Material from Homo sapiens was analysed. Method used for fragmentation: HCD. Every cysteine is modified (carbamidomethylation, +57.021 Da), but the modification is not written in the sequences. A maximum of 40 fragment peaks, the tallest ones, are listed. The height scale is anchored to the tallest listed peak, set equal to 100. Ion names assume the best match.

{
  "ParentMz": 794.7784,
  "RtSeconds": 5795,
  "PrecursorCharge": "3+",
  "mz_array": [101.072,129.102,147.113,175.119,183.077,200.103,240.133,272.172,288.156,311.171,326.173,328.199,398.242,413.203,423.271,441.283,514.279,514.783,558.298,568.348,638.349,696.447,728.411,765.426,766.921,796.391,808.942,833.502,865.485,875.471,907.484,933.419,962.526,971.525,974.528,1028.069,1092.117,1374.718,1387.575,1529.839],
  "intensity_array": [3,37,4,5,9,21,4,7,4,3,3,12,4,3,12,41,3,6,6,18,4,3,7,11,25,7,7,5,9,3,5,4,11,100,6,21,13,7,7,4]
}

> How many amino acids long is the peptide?
Residues: 22.

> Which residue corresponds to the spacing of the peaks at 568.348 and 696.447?
That is a gap of 128.099, so it matches lysine (K) (residue mass 128.095).

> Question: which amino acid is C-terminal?
Lysine [K].

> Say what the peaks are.
mz,ion
971.525,y18++
441.283,b4
129.102,y1-H2O
1028.069,y19++
200.103,b2
568.348,y6
1092.117,y20++
423.271,b4-H2O
328.199,b3
765.426,y14++
865.485,y16++
183.077,b2-NH3
728.411,y20+++
808.942,y15++
833.502,y8
147.113,y1
1529.839,y14
696.447,y7
311.171,b3-NH3
101.072,imm. Q
413.203,int. PDLS
326.173,int. LPD

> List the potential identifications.
AQKLPDLSPVENKEHKPGPIGK
Confidence in the match: near certain, 99%
Could also be: n/a